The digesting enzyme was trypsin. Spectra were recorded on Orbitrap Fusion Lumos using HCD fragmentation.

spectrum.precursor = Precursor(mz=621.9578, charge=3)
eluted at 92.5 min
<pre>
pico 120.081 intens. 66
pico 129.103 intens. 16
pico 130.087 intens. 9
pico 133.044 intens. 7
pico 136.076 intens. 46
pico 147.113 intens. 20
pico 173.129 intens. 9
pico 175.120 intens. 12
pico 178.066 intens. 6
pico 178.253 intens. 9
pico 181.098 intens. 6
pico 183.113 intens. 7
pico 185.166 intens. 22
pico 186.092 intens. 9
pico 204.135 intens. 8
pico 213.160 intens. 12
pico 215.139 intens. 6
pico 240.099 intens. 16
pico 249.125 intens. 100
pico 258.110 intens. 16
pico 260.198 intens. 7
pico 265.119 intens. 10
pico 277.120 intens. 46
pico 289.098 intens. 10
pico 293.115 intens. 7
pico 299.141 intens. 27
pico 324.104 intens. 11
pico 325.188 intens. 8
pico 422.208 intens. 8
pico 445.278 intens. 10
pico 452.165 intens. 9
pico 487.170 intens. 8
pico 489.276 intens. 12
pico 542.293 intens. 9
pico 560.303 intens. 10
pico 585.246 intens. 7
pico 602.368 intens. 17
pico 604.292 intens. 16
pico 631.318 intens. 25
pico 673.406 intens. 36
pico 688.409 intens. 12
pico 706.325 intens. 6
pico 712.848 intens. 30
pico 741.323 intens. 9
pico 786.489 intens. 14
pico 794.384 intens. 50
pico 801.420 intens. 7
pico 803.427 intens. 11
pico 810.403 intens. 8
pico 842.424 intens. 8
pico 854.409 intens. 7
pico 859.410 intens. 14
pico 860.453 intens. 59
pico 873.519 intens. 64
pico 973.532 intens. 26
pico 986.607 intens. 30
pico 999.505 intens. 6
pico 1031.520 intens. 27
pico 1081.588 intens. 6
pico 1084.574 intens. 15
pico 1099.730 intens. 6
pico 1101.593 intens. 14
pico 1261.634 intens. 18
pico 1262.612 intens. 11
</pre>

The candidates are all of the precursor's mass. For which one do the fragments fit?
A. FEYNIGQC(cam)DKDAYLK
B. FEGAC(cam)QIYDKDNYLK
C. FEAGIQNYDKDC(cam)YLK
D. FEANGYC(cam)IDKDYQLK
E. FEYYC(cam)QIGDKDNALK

FEYYC(cam)QIGDKDNALK, choice E.

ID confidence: secure
Fragment assignments: 120.081 immonium F | 129.103 y1-H2O | 130.087 y1-NH3 | 133.044 immonium C(cam) | 136.076 immonium Y | 147.113 y1 | 249.125 a2 | 260.198 y2 | 265.119 EY-CO internal | 277.120 b2 | 289.098 C(cam)Q internal | 293.115 EY internal | 324.104 YC(cam) internal | 445.278 y4 | 452.165 YC(cam)Q internal | 487.170 YYC(cam) internal | 542.293 y5-H2O | 560.303 y5 | 585.246 b4-H2O | 631.318 y11^2+ | 688.409 y6 | 712.848 y12^2+ | 794.384 y13^2+ | 803.427 y7 | 860.453 y8 | 973.532 y9 | 1084.574 y10-NH3 | 1101.593 y10 | 1261.634 y11
Probable co-eluting peptide: EQISLATQVVR [z=2] - 175.120 y1 | 258.110 b2 | 602.368 y5 | 673.406 y6 | 786.489 y7 | 873.519 y8 | 986.607 y9